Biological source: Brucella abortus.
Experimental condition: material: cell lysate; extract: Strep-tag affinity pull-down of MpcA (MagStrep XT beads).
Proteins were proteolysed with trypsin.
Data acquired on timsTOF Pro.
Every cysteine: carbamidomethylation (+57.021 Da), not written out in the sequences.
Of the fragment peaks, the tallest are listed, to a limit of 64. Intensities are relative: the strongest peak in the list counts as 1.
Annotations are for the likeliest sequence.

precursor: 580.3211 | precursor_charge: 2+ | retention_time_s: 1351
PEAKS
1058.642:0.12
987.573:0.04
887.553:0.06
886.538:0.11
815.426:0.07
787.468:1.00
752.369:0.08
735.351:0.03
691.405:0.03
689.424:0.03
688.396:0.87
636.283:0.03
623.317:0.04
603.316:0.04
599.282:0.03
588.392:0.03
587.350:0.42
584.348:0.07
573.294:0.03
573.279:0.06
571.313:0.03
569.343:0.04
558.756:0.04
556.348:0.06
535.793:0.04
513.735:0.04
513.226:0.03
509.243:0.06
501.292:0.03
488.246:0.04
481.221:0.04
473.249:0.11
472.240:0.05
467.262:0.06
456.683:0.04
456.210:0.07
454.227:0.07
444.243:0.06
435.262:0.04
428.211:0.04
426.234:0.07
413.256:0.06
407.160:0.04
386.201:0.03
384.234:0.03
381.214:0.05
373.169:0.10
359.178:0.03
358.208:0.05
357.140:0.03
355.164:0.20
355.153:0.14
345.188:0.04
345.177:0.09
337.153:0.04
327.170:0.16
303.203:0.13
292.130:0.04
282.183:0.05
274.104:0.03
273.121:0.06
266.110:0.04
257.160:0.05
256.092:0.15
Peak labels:
- y3, 303.20
- y7, 587.35
- y8, 688.40
- y9, 787.47
- y10, 886.54
- y11, 987.57
- b3, 274.10
- b4, 373.17
- b5, 472.24
- b6, 573.29
- y10-17(2+), 435.26
- b3-18, 256.09
- b4-18, 355.16
- b5-18, 454.23
- a4, 345.18
- a5, 444.24
- precursor-18(2+), 571.31
- int. TGGG, 273.12
Rank 1: GDTVVTGGGIVGK
Match probability: 99%
Close rivals: nothing close
Modifications: none
Elemental formula: C49H86N14O18
Calculated mass: 1158.6245 Da
Protein match: Sec translocon accessory complex subunit YajC (yajC, P0C120)
Taxon: Brucella abortus